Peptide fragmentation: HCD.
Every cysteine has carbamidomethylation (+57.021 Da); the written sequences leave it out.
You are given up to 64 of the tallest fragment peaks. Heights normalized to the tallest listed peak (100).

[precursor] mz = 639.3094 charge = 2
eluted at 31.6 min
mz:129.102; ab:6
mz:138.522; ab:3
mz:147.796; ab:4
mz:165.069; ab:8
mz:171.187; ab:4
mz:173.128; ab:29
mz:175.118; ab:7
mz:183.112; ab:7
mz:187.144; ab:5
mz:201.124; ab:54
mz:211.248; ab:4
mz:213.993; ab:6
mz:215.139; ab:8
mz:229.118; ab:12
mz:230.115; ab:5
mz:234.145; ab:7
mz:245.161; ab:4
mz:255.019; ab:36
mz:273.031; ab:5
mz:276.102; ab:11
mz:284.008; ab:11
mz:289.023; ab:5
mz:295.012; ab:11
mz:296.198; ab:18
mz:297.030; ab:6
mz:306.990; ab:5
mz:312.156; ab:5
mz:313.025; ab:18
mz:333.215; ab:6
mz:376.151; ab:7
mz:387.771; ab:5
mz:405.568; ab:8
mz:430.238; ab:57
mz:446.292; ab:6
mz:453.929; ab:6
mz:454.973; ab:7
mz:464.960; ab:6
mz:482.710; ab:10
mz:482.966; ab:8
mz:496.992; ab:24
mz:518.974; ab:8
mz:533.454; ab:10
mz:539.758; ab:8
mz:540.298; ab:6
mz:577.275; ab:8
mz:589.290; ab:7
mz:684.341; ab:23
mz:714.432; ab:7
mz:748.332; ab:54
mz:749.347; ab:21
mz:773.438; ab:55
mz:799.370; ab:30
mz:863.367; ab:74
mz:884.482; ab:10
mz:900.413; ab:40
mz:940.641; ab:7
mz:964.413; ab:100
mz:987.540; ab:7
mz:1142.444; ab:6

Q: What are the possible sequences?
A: LSITDGNM[Oxidation]PGTR
Chance of being right: 0.99

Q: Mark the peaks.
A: {"173.13": "a2", "175.12": "y1", "183.11": "b2-H2O", "187.14": "int. IT-CO", "201.12": "b2", "215.14": "int. IT", "296.20": "b3-H2O", "430.24": "y4", "482.71": "y9^2", "577.28": "y5", "684.34": "y7-CH4SO", "748.33": "y7", "799.37": "y8-CH4SO", "863.37": "y8", "900.41": "y9-CH4SO", "964.41": "y9"}

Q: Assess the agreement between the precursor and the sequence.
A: The calculated m/z equals 639.3114; accordingly, the error equals -3.1 ppm.

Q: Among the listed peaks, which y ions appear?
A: y1, y4, y5, y7, y8 and y9.

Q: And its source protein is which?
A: Myeloid leukemia factor 2 (MLF2, Q15773), residues 41 to 52.